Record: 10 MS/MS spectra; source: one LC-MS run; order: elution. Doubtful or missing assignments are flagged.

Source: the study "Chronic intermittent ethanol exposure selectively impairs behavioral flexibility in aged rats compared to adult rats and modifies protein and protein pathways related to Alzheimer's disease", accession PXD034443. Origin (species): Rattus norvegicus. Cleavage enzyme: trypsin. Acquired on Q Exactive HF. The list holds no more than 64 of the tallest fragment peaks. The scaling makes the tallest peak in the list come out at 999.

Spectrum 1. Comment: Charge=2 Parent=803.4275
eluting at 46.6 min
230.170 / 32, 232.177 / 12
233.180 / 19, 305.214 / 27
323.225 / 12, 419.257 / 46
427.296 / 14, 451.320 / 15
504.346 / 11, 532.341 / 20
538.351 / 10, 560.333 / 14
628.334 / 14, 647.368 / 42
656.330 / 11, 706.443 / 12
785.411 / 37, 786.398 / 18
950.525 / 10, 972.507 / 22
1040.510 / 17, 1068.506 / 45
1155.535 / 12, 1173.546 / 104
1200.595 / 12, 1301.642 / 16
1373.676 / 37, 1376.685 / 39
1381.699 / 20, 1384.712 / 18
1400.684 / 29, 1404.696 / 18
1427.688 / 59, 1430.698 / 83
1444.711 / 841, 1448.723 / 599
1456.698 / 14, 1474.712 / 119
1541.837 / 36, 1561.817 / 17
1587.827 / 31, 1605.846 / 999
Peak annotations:
1605.846 precursor
1068.506 b6
305.214 whole tag
972.507 y5
1040.510 a6
451.320 y1
1155.535 b7
1200.595 y7
538.351 y2
Proposed sequence: [TMTpro]-TNNPWESK[TMTpro] with a sodium ion in place of a proton (+21.982 Da) (unlocalised) (40%)

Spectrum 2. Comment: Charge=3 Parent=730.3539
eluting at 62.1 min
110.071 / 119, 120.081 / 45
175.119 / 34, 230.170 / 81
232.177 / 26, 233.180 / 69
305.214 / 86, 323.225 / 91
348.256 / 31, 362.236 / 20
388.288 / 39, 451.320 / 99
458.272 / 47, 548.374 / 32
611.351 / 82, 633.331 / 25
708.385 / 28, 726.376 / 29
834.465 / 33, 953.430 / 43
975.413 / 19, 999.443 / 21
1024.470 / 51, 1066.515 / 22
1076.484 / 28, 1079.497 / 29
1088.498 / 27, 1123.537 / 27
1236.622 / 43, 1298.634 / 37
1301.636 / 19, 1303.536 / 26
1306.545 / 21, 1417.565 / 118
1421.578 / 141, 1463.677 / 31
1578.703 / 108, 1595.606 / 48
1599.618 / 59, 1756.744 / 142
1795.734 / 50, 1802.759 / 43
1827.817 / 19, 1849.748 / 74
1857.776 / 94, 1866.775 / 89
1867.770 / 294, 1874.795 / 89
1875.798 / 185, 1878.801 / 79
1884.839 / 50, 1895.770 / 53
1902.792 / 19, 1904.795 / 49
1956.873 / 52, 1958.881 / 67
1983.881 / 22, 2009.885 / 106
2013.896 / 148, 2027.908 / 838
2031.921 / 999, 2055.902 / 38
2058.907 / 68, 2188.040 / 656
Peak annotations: none made
Proposed sequence: unidentified

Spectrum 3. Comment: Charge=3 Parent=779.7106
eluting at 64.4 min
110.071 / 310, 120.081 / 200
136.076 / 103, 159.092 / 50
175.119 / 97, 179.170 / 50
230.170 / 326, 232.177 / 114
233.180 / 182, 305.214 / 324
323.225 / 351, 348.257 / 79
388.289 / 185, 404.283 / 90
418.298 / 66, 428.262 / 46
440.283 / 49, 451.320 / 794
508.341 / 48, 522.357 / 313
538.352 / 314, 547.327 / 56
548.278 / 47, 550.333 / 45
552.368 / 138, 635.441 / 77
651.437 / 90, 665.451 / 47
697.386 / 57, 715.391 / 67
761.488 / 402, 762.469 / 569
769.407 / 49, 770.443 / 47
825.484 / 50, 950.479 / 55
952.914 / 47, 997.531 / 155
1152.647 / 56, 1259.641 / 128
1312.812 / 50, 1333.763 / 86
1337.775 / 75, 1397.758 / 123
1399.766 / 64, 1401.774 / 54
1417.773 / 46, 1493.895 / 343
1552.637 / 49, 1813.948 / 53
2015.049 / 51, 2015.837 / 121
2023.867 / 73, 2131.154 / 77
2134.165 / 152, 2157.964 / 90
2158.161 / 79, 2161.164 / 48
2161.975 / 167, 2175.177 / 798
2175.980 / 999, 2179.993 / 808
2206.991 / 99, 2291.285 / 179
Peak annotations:
451.320 y1
305.214 whole tag
538.352 y2
120.081 immonium F
769.407 b4
548.278 y6++
Proposed sequence: [TMTpro]-TSFEEGTGEC[Carbamidomethyl]EVFSK[TMTpro] + a sodium ion in place of a proton (+21.982 Da) (site open) (40%)

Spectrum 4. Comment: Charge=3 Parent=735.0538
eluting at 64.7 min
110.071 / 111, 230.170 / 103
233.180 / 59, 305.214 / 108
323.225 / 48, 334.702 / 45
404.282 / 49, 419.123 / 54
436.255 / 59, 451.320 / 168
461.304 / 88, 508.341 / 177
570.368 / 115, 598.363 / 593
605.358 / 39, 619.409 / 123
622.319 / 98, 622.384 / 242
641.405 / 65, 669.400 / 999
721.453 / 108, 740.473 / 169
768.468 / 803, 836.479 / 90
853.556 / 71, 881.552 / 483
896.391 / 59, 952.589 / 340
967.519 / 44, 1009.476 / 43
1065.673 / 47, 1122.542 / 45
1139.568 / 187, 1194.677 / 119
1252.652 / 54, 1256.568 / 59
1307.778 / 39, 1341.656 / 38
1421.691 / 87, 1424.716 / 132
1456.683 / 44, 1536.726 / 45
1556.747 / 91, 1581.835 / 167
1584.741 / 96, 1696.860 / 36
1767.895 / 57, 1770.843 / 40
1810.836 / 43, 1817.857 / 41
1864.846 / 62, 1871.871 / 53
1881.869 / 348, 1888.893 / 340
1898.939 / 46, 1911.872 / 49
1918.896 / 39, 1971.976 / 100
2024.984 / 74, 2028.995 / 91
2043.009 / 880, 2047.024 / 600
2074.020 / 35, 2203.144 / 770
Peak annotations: none made
Proposed sequence: no reliable match

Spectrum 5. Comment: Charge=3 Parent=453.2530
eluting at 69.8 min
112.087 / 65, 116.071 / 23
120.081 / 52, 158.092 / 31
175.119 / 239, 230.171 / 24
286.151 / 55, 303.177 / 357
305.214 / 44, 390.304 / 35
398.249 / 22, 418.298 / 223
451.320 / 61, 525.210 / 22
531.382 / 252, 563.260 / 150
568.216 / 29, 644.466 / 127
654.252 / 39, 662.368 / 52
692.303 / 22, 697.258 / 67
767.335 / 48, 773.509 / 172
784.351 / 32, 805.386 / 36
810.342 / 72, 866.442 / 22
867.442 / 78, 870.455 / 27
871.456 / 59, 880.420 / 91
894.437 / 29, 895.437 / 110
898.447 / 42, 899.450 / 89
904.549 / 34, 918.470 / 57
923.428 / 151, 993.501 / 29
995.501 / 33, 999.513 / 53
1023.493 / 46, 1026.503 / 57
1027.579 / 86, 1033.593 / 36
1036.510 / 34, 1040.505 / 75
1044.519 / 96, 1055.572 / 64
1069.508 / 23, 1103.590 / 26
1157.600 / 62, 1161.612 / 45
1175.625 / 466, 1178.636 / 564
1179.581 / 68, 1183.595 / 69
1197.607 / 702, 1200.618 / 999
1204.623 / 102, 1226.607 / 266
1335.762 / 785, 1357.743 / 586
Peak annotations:
1357.743 precursor
303.177 y2
531.382 b2
175.119 y1
418.298 b1
923.428 y7-NH3
563.260 y4
644.466 b3
1027.579 a6
810.342 y6-NH3
697.258 y5-NH3
112.087 immonium R-NH3
1055.572 b6
286.151 y2-NH3
305.214 whole tag
390.304 a1
158.092 y1-NH3
Proposed sequence: [TMTpro]-LLIEMEQR + a sodium ion in place of a proton (+21.982 Da) (site open) (90%)
Taxon: Rattus norvegicus

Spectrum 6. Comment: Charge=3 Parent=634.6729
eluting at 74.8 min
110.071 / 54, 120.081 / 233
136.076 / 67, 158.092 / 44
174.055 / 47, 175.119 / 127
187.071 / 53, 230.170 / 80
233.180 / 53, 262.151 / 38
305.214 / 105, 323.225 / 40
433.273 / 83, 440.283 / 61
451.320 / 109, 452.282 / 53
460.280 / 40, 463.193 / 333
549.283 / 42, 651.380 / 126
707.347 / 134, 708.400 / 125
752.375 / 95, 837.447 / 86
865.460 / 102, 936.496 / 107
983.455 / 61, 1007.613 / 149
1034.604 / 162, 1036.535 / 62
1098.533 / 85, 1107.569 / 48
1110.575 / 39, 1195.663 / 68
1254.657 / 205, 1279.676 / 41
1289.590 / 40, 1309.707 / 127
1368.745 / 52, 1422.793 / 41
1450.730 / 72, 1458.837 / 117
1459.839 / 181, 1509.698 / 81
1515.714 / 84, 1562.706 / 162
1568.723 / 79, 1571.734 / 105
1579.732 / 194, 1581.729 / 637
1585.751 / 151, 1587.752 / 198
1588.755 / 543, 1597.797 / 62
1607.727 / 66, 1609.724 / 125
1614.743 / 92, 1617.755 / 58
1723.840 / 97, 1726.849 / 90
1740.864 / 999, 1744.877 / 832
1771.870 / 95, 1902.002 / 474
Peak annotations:
120.081 immonium F
651.380 b3
708.400 b4
936.496 y8
305.214 whole tag
865.460 y7
752.375 y6
837.447 b5
433.273 b1
1036.535 b7
Proposed sequence: [TMTpro]-QAFGEQALMRPTTF as its M+1 isotope (80%)

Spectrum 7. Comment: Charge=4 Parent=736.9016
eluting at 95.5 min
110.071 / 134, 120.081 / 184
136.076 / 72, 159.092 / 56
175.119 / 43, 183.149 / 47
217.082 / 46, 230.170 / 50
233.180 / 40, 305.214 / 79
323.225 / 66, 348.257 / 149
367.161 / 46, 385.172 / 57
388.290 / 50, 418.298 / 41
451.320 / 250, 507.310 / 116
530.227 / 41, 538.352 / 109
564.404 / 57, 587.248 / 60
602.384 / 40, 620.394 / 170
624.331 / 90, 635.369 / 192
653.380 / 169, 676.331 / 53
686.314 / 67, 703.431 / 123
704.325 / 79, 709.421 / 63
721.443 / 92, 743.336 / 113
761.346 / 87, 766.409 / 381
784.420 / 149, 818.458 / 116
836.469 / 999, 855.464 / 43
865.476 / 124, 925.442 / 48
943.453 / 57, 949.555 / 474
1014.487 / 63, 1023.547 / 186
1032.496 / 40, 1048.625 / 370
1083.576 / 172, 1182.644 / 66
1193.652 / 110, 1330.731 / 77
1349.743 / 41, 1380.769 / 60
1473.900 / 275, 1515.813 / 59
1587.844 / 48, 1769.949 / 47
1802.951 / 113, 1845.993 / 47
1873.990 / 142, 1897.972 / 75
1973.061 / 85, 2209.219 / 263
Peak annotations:
836.469 b5
949.555 b6
766.409 y4
1048.625 b7
451.320 y1
635.369 y3
1023.547 y7
620.394 b3
865.476 y5
703.431 b4-H2O
507.310 b2
818.458 b5-H2O
1193.652 y9
538.352 y2
721.443 b4
305.214 whole tag
136.076 immonium Y
385.172 int PGTE
217.082 int TD
1349.743 y11
602.384 b3-H2O
Proposed sequence: [TMTpro]-TTLTDLVPGTEYGVGISAVMN[Ammonia-loss]SK[TMTpro] (75%)

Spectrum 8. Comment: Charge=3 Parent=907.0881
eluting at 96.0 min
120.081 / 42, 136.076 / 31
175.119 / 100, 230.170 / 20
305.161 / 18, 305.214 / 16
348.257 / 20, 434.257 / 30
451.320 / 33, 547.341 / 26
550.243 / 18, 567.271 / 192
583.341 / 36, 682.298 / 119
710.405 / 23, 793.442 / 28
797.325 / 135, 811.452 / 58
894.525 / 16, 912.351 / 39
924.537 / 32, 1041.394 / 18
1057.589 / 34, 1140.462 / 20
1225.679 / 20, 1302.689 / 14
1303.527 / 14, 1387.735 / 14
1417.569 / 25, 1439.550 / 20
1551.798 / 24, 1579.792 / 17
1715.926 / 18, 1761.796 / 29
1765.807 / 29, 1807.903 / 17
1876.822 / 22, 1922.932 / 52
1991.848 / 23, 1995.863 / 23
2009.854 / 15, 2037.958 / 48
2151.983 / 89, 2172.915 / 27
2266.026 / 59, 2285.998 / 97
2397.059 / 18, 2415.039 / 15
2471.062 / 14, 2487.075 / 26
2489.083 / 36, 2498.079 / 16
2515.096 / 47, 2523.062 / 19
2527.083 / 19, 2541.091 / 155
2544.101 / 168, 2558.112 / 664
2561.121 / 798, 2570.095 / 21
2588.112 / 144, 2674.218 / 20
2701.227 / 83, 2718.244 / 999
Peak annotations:
567.271 y4
797.325 y6
682.298 y5
175.119 y1
2285.998 y18
811.452 b4
1922.932 b13
2037.958 b14
120.081 immonium F
912.351 y7
924.537 b5
136.076 immonium Y
434.257 b1
793.442 b4-H2O
2172.915 y17
547.341 b2
1417.569 y11
1551.798 a10
710.405 b3
1991.848 y16-H2O
1140.462 y9
305.161 y2-NH3
550.243 y4-NH3
1041.394 y8
1807.903 b12
1579.792 b10
305.214 whole tag
2009.854 y16
1302.689 b8
1303.527 y10
Proposed sequence: [TMTpro]-ELYTLLNENYVEDDDNMFR and a sodium ion in place of a proton (+21.982 Da), position not fixed by the fragments (90%)

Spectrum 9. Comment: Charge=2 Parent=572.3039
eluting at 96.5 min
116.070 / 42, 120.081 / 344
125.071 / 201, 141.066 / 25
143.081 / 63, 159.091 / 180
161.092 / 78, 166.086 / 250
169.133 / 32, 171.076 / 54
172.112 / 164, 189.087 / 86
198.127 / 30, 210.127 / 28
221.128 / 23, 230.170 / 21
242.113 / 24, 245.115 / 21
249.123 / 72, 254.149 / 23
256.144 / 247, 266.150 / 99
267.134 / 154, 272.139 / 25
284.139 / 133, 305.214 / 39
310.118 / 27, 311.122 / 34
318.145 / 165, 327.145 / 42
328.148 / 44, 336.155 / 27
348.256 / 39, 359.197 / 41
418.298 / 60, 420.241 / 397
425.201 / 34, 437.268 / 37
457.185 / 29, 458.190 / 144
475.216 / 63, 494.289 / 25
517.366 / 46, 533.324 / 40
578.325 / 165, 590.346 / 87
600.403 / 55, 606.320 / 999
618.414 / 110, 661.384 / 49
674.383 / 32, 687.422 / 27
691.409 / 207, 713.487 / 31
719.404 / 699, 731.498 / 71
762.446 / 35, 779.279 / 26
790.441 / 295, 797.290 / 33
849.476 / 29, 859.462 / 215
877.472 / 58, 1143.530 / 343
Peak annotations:
606.320 b2
719.404 b3
420.241 b1
120.081 immonium F
790.441 b4
166.086 y1
859.462 b5-H2O
691.409 a3
159.091 immonium W
578.325 a2
267.134 y2
189.087 int ST
161.092 int ST-CO
249.123 y2-H2O
877.472 b5
171.076 int ST-H2O
305.214 whole tag
762.446 a4
425.201 y4
849.476 a5
336.155 y3-H2O
Proposed sequence: [TMTpro]-DWLASTF (99%)
Modified residues: a TMTpro tag on the N-terminus
Calculated monoisotopic mass: 1142.5933 Da
Explained intensity: 60%
Termini: one end was not made by the enzyme
Residues the ladder does not order: none

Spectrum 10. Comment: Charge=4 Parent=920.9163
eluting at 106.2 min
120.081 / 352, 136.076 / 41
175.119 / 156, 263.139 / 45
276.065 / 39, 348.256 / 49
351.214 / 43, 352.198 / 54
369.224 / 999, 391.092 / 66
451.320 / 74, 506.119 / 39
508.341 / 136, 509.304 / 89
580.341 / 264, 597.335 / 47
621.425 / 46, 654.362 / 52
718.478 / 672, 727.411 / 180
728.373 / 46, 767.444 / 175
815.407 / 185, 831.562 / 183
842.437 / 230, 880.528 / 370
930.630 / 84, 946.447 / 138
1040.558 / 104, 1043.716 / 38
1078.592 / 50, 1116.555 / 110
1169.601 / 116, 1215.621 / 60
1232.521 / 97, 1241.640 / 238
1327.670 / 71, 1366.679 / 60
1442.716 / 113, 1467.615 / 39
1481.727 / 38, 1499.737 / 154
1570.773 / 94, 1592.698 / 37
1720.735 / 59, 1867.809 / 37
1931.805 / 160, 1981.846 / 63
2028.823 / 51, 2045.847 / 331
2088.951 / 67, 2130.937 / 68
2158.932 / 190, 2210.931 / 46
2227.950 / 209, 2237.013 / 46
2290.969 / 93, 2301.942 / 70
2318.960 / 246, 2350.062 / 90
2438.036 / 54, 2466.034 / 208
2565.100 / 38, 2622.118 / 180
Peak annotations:
369.224 y3
120.081 immonium F
2045.847 b15
580.341 b3
2318.960 b17
842.437 b5
2466.034 b18
2158.932 b16
815.407 y7
2622.118 b20
727.411 b4
1931.805 b14
175.119 y1
946.447 y8
1116.555 y10
1232.521 b8
2290.969 a17
2350.062 y20
509.304 b2
2301.942 b17-NH3
2130.937 a16
2088.951 y18
391.092 int DC[Carbamidomethyl]D
1215.621 y11
352.198 y3-NH3
2438.036 a18
2028.823 b15-NH3
597.335 y5
728.373 y6
351.214 y3-H2O
506.119 int DC[Carbamidomethyl]DD
276.065 int DC[Carbamidomethyl]
2565.100 b19
1592.698 b11
Proposed sequence: [TMTpro]-GFAFDC[Carbamidomethyl]DDVNFTTDNLC[Carbamidomethyl]FVGLMSMIDPPR with a sodium ion in place of a proton (+21.982 Da); the site is not settled (90%)
Taxon: Rattus norvegicus